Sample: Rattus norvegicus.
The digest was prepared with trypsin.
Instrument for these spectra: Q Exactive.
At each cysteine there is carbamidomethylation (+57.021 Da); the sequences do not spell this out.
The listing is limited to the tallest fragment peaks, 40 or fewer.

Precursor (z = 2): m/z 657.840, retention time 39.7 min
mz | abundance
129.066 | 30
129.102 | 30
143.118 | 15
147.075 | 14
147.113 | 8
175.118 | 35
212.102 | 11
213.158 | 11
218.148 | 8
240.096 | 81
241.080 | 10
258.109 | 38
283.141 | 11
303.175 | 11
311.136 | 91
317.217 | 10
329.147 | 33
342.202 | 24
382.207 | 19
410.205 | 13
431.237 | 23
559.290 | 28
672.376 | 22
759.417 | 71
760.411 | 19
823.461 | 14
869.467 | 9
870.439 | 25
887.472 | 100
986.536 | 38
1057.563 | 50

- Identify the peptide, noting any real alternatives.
  EQAVQSLQQQR (confident)

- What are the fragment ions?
  y_7 = 887.47, b_3-18 = 311.14, b_2-18 = 240.10, y_6 = 759.42, y_9 = 1057.56, b_2 = 258.11, y_8 = 986.54, y_1 = 175.12, b_3 = 329.15, y_4 = 559.29, y_7-17 = 870.44, y_3 = 431.24, y_5 = 672.38, b_4-18 = 410.21, y_2 = 303.18, b_2-17 = 241.08, y_7-18 = 869.47

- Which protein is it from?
  Early endosome antigen 1 (Eea1, A0A8I6AIN6), residues 894 to 904.

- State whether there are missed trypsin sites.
  No site was missed.

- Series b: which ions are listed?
  b2 and b3.